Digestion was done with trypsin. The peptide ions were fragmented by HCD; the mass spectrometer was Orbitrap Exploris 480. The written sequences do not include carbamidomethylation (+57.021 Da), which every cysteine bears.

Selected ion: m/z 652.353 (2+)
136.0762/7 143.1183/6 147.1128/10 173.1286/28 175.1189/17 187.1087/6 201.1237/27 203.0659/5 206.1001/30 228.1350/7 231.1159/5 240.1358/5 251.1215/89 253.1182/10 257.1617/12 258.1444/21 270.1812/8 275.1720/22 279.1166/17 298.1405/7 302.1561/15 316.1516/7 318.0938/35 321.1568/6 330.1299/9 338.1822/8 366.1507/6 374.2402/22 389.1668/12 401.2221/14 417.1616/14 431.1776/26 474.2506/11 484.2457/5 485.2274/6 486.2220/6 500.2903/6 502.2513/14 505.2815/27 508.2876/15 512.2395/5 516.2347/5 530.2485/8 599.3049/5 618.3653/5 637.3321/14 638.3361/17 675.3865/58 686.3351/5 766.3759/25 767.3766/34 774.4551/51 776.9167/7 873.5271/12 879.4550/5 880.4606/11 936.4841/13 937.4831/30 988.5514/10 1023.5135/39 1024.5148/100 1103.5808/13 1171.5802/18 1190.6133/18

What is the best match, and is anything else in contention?
1. LSDDVVGIMVQK	99%

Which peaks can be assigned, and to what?
y(6) (675.3865), y(7) (774.4551), int(SDD) (318.0938), a(2) (173.1286), y(4) (505.2815), b(2) (201.1237), b(4) (431.1776), y(3) (374.2402), y(2) (275.1720), y(2)-NH3 (258.1444), y(11) (1190.6133), int(GIM) (302.1561), int(VGIM) (401.2221), int(SDDV) (417.1616), a(5) (502.2513), y(10) (1103.5808), y(2)-H2O (257.1617), y(8) (873.5271), y(1) (147.1128), y(9) (988.5514), int(DDV) (330.1299), b(5) (530.2485), int(VGI) (270.1812), b(3) (316.1516), b(3)-H2O (298.1405), y(5) (618.3653), b(7) (686.3351), b(5)-H2O (512.2395)

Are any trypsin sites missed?
No, none.